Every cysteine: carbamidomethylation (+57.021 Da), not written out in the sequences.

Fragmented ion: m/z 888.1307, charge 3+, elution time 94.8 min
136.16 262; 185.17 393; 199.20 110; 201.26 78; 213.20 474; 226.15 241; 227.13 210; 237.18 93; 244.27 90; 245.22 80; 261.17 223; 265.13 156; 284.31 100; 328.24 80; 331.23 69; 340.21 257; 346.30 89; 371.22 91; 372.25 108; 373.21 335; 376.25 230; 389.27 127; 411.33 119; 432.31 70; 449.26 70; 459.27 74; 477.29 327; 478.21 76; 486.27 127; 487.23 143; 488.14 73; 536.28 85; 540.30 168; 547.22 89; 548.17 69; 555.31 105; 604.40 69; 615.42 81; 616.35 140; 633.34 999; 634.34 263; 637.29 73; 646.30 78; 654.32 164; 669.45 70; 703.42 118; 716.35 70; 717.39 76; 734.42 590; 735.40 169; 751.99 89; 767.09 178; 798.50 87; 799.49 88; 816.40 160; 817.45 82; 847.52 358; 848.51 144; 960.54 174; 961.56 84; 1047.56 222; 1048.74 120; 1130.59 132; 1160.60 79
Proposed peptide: VLYTPEIAENPQM(ox)LSLLTPFQNK
Reliability: 99%
Modified residues: oxidation on M13; Molecular formula: C121H192N28O37S; Theoretical neutral mass: 2661.3724 Da; Precursor mass error: -0.8 ppm; Share of listed intensity explained: 69%; Bond coverage: 16 of 22; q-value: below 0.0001; Residues the ladder does not order: V1-L2, P5-E6, A8-N10, P11-Q12, N22-K23
Annotated peaks: 136.16: immonium Y; 185.17: a2; 213.20: b2; 261.17: y2; 371.22: y3-H2O; 372.25: y3-NH3; 376.25: b3; 389.27: y3; 449.26: a4; 459.27: b4-H2O; 477.29: b4; 478.21: b4 isotope; 536.28: y4; 615.42: y5-H2O; 616.35: y5-NH3; 633.34: y5; 634.34: y5 isotope; 654.32: y11(2+); 669.45: b12-H2O(2+); 703.42: b6; 716.35: y6-H2O; 717.39: y6-NH3; 734.42: y6; 735.40: y6 isotope; 751.99: b13(2+); 767.09: y13(2+); 798.50: b7-H2O; 816.40: b7; 817.45: b7 isotope; 847.52: y7; 848.51: y7 isotope; 960.54: y8; 961.56: y8 isotope; 1047.56: y9; 1048.74: y9 isotope; 1130.59: b10; 1160.60: y10

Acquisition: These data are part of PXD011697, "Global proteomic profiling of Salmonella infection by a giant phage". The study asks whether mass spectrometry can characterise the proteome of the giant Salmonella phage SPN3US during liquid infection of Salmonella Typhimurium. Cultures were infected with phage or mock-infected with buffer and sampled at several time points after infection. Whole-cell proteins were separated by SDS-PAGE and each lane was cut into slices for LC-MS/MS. Recorded for this sample: organism: Salmonella enterica serovar Typhimurium; material: cells; medium: M9CA medium with glucose. The proteins underwent trypsin digestion. Measured on Orbitrap Fusion Lumos. Fragments were measured at unit resolution, so match them within 0.5 m/z.